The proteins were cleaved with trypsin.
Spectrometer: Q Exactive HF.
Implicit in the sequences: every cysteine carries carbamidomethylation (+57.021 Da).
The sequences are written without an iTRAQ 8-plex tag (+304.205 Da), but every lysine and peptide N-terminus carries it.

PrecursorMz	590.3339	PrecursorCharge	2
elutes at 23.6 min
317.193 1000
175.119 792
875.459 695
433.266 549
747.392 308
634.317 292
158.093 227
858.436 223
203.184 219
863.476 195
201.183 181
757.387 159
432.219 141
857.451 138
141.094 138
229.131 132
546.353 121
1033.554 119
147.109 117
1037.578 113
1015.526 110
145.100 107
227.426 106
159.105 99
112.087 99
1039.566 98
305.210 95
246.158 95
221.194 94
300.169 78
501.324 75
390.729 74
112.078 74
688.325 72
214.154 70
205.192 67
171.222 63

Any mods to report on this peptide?
No, none.

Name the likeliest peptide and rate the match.
1. QLTTDAAR [firm, 99%]

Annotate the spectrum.
m/z 112.09: R-NH3 immonium
m/z 158.09: y1-NH3
m/z 175.12: y1
m/z 229.13: y2-NH3
m/z 246.16: y2
m/z 300.17: y3-NH3
m/z 305.21: tag ion
m/z 317.19: y3
m/z 432.22: y4
m/z 433.27: b1
m/z 546.35: b2
m/z 634.32: y6
m/z 747.39: y7
m/z 863.48: b5

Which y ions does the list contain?
y1, y2, y3, y4, y6 and y7.